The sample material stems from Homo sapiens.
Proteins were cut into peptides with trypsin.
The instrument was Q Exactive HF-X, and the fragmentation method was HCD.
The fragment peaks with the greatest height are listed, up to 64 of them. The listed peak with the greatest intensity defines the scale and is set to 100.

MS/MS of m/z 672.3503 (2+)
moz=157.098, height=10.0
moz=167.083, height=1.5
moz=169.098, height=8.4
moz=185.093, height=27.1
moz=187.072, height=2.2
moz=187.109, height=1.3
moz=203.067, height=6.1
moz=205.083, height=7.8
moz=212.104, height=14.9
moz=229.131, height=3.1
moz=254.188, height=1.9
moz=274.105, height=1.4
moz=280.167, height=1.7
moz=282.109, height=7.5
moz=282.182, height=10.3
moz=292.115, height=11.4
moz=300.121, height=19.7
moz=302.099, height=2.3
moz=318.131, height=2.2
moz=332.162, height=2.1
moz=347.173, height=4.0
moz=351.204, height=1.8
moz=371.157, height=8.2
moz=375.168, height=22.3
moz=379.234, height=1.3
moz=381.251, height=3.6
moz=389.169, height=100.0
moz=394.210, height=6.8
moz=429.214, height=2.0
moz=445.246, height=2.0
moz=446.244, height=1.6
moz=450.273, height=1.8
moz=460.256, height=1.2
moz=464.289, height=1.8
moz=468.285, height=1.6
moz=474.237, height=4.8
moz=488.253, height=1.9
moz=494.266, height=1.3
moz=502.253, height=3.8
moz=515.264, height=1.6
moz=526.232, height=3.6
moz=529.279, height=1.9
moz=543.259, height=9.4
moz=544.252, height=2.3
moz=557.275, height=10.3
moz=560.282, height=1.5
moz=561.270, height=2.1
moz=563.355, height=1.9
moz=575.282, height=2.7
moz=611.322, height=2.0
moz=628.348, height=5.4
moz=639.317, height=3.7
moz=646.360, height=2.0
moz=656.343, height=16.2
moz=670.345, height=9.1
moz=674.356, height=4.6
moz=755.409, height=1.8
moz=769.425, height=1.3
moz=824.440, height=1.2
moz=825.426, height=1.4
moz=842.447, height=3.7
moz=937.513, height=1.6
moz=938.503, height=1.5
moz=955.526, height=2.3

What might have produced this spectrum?
VSLPNYPAIPSDA - very high

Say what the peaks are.
mz,ion
389.169,y_4
185.093,internal PS
375.168,internal PNY
300.121,internal PSD
656.343,b_6-H2O
212.104,internal PN
292.115,y_3
282.182,b_3-H2O
157.098,internal PS-CO
543.259,internal PNYPA
670.345,y_7
169.098,b_2-H2O
371.157,y_4-H2O
205.083,y_2
282.109,internal PSD-H2O
203.067,internal SD
674.356,b_6
502.253,y_5
842.447,b_8
955.526,b_9
187.072,y_2-H2O
332.162,internal YPA
445.246,internal YPAI
646.360,a_6
488.253,internal LPNY
937.513,b_9-H2O
167.083,internal PS-H2O
938.503,b_9-NH3
825.426,b_8-NH3
274.105,y_3-H2O
187.109,b_2
494.266,b_5-NH3
379.234,b_4-H2O
824.440,b_8-H2O

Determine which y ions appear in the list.
y2, y3, y4, y5 and y7.

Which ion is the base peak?
m/z 389.169, ion y_4, the last 4 residues (PSDA), charge 1+.

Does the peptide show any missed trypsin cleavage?
No, none.

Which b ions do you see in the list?
b2, b6, b8 and b9.